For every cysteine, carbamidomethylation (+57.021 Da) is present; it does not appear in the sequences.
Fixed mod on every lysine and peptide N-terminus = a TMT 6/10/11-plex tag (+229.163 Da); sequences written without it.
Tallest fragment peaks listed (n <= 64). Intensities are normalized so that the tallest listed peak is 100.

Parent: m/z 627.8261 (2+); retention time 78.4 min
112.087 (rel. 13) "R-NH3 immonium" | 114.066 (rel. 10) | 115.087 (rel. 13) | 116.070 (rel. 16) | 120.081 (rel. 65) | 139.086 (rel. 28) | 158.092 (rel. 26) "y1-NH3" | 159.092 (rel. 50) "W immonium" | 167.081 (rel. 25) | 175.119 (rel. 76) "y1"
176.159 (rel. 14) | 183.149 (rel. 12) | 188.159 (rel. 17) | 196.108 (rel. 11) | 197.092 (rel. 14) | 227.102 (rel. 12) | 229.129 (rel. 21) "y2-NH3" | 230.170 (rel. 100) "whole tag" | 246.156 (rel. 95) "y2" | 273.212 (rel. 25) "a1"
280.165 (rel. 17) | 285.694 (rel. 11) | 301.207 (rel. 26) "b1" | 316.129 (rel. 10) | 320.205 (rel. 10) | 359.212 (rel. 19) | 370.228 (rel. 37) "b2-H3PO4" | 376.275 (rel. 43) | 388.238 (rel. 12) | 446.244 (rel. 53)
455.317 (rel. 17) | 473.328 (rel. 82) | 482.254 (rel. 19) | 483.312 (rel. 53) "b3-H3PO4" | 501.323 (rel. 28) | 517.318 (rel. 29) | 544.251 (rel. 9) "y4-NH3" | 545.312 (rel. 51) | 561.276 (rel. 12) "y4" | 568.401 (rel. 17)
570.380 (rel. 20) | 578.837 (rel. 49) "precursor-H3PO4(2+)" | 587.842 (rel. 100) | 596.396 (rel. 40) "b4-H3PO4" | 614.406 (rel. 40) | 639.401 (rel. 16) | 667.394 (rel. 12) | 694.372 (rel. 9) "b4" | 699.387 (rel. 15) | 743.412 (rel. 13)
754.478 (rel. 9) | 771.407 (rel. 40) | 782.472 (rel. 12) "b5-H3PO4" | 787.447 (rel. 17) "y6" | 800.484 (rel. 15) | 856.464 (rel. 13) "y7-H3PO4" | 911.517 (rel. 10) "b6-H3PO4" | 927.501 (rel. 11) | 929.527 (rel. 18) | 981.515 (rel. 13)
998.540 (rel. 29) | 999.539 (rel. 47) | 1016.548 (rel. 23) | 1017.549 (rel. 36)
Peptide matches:
* AS[Phospho]LIWEAR - 99%
Molecular formula: C51[13C]4H89N13[15N]O17P
Precursor mass error: +0.3 ppm
Explained intensity: 38%
Bond coverage: 5 of 7
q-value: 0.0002
Source protein: Uncharacterized protein KIAA1671 (KIAA1671, Q9BY89)
Residues: 796-803
Organism: Homo sapiens
Precursor neutral mass: 1253.638 Da
Order not shown by the fragments: W5-E6

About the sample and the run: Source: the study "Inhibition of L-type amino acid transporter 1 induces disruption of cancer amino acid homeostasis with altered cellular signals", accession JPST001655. Biological source: Homo sapiens. Sample conditions: material: biliary tract cancer cells; strain: KKU-100; time: 30 min; extract: Fe(III)-IMAC phosphopeptide enrichment. The protein sample was treated with trypsin for digestion. The data come from Q Exactive.